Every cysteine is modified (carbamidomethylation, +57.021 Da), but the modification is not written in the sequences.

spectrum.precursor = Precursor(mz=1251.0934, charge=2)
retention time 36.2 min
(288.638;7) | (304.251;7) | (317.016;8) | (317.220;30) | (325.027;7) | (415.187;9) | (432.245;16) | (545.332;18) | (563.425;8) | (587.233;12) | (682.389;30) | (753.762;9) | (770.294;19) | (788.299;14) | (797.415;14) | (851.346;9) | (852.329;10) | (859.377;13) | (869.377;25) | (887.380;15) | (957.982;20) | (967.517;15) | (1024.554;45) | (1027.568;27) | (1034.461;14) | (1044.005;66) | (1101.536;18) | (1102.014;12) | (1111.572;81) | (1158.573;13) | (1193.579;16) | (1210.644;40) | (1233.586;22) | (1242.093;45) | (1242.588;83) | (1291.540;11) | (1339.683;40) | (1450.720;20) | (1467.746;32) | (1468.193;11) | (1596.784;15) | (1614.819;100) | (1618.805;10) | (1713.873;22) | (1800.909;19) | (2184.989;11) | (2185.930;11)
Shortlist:
1. DALDGDNSVFQEVSGGLDHLDLGK 0.99
Mods: none
Calculated mass: 2500.1718 Da
Precursor error: +0.2 ppm
Matched intensity: 84%
Bond coverage: 18 of 23
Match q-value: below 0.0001
Source protein: Energy-dependent translational throttle protein EttA (mac1, Q1DEU5)
Organism: Myxococcus xanthus
Precursor neutral mass: 2500.172 Da
Peak assignments:
(288.638;7) [unknown] | (304.251;7) [unknown] | (317.016;8) [unknown] | (317.220;30) [y3] | (325.027;7) [unknown] | (415.187;9) [b4] | (432.245;16) [y4] | (545.332;18) [y5] | (563.425;8) [unknown] | (587.233;12) [b6] | (682.389;30) [y6] | (753.762;9) [unknown] | (770.294;19) [b8-H2O] | (788.299;14) [b8] | (797.415;14) [y7] | (851.346;9) [unknown] | (852.329;10) [unknown] | (859.377;13) [a9] | (869.377;25) [b9-H2O] | (887.380;15) [b9] | (957.982;20) [y18(2+)] | (967.517;15) [y9] | (1024.554;45) [y10] | (1027.568;27) [unknown] | (1034.461;14) [b10] | (1044.005;66) [y20(2+)] | (1101.536;18) [y21(2+)] | (1102.014;12) [unknown] | (1111.572;81) [y11] | (1158.573;13) [unknown] | (1193.579;16) [y23(2+)] | (1210.644;40) [y12] | (1233.586;22) [unknown] | (1242.093;45) [precursor-H2O(2+)] | (1242.588;83) [precursor-NH3(2+)] | (1291.540;11) [b12] | (1339.683;40) [y13] | (1450.720;20) [y14-NH3] | (1467.746;32) [y14] | (1468.193;11) [unknown] | (1596.784;15) [y15-H2O] | (1614.819;100) [y15] | (1618.805;10) [unknown] | (1713.873;22) [y16] | (1800.909;19) [y17] | (2184.989;11) [b21] | (2185.930;11) [unknown]

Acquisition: Sample organism: Myxococcus xanthus DK 1622. Experimental condition: strain: DK1622 background; material: cells. Protease used: trypsin. Tandem mass spectra were obtained on Orbitrap Exploris 480 by means of HCD fragmentation.